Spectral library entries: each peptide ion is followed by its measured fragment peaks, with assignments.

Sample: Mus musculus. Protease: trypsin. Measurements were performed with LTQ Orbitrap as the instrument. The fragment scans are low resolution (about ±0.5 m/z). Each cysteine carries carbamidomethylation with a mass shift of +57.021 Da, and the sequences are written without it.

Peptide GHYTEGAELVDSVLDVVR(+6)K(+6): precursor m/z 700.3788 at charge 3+
340.04 3
358.21 5
464.29 3
480.09 2
513.34 7 y4
589.70 3
605.83 2
607.47 4
620.92 2
621.72 2
624.32 6
625.14 2
628.42 7
635.58 2
656.38 4
657.38 3
664.20 2
669.32 4
670.26 2
676.07 2
678.24 5
679.44 3
681.19 4
682.23 19
683.20 13
684.55 2
685.54 4
687.43 3
688.29 22 a7
688.90 100
689.92 3
690.67 6
691.37 4
692.07 3
728.84 3
737.84 6
741.36 4 y6
756.49 12 y14²⁺
766.25 3
800.86 2
812.20 2
820.83 6
821.50 3
822.76 7
823.41 3
833.03 3
845.25 4 b8
862.40 3
871.47 24 y16²⁺
872.11 16
880.08 3
924.21 2
927.54 5 y8
929.12 14
943.72 7
944.50 10 y17-NH3²⁺ or y17-H2O²⁺
951.54 3
952.85 49 y17²⁺
953.50 39
957.17 2
958.42 3 b9
974.24 3
978.40 2
1042.54 3 y9
Reliability: very high, 99%

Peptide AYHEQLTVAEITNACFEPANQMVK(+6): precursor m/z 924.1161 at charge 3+
383.14 5 y3
511.29 5 y4
614.95 6
727.01 4
742.12 5 b6
758.66 4
762.33 9 b14-H2O²⁺
764.45 5
771.56 27 b14²⁺
776.38 5
792.42 10
793.28 100 y7
794.32 27 y7 M+1
795.19 9
808.15 5
809.35 8
815.39 5
840.68 7
842.20 7
843.00 22
851.48 15 b15²⁺
852.41 5
879.25 6 y15²⁺
880.72 7
881.49 5
901.09 36
902.88 5
904.19 22 y8-H2O
904.98 39
906.30 15 y16-NH3²⁺ or y16-H2O²⁺
907.31 12
908.27 4
971.70 6
972.40 11
980.20 15 b17-H2O²⁺
980.92 44
981.92 7
989.21 36 b17²⁺
990.02 67
1029.10 5
1069.47 25 y9
1070.38 6 y9 M+1
1074.07 7
1130.68 18 b20²⁺
1131.43 4
1142.45 5 b10
1185.50 6 b21-H2O²⁺
1191.54 5
1194.64 18 b21²⁺
1195.47 7
1216.40 4
1229.37 20 y10
1230.35 10 y10 M+1
1251.28 9 b22-H2O²⁺ or b22-NH3²⁺
1251.89 4
1255.38 5 b11
1260.19 11
1300.38 7 y11
1301.22 35
1302.18 6
1309.11 7
1309.81 66 b23²⁺
1310.41 32
1541.60 6 b14
Reliability: very high, 99%